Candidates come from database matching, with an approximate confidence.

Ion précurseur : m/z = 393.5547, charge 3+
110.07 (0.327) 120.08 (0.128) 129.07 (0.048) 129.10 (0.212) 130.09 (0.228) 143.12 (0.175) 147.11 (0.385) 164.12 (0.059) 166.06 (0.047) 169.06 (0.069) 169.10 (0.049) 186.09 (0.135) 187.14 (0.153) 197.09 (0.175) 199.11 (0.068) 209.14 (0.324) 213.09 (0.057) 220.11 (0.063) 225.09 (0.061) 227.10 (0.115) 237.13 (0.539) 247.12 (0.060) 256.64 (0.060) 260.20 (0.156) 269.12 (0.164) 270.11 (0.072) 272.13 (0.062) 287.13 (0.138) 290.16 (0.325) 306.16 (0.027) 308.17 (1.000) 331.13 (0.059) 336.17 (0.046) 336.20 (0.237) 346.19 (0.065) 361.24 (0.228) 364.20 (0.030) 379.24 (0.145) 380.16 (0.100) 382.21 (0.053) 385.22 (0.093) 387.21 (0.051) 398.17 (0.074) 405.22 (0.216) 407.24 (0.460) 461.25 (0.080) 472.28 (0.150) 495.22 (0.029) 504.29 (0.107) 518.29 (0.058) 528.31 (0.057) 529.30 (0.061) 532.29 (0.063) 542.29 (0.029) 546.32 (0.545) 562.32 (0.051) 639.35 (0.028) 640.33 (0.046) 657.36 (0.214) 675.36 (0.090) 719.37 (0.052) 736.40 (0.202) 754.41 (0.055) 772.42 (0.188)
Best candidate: AVHVPEGQTIK (confidence 0.99)
PTMs: none | Monoisotopic mass: 1177.6455 Da | Mass error: -2.8 ppm | Explained intensity: 72% | Protein match: G protein-coupled receptor kinase 6 (GRK6, P43250) | Protein positions: 333-343 | Order not shown by the fragments: A1-H3, G7-Q8
Annotated peaks:
110.07 (0.327)[immonium H] 120.08 (0.128)[?] 129.07 (0.048)[?] 129.10 (0.212)[y1-18] 130.09 (0.228)[y1-17] 143.12 (0.175)[a2] 147.11 (0.385)[y1] 164.12 (0.059)[?] 166.06 (0.047)[?] 169.06 (0.069)[?] 169.10 (0.049)[?] 186.09 (0.135)[GQ internal] 187.14 (0.153)[?] 197.09 (0.175)[?] 199.11 (0.068)[PE-28 internal] 209.14 (0.324)[VH-28 internal] 213.09 (0.057)[?] 220.11 (0.063)[?] 225.09 (0.061)[?] 227.10 (0.115)[PE internal] 237.13 (0.539)[VH internal] 247.12 (0.060)[?] 256.64 (0.060)[?] 260.20 (0.156)[y2] 269.12 (0.164)[GQT-18 internal] 270.11 (0.072)[?] 272.13 (0.062)[?] 287.13 (0.138)[GQT internal] 290.16 (0.325)[b3-18] 306.16 (0.027)[?] 308.17 (1.000)[b3] 331.13 (0.059)[?] 336.17 (0.046)[?] 336.20 (0.237)[VHV internal] 346.19 (0.065)[?] 361.24 (0.228)[y3] 364.20 (0.030)[?] 379.24 (0.145)[a4] 380.16 (0.100)[?] 382.21 (0.053)[?] 385.22 (0.093)[?] 387.21 (0.051)[?] 398.17 (0.074)[?] 405.22 (0.216)[?] 407.24 (0.460)[b4] 461.25 (0.080)[?] 472.28 (0.150)[y4-17] 495.22 (0.029)[?] 504.29 (0.107)[b5] 518.29 (0.058)[?] 528.31 (0.057)[y5-18] 529.30 (0.061)[y5-17] 532.29 (0.063)[?] 542.29 (0.029)[?] 546.32 (0.545)[y5] 562.32 (0.051)[?] 639.35 (0.028)[?] 640.33 (0.046)[?] 657.36 (0.214)[y6-18] 675.36 (0.090)[y6] 719.37 (0.052)[?] 736.40 (0.202)[?] 754.41 (0.055)[y7-18] 772.42 (0.188)[y7]

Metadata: The sample was prepared from Homo sapiens. Fragmentation: HCD.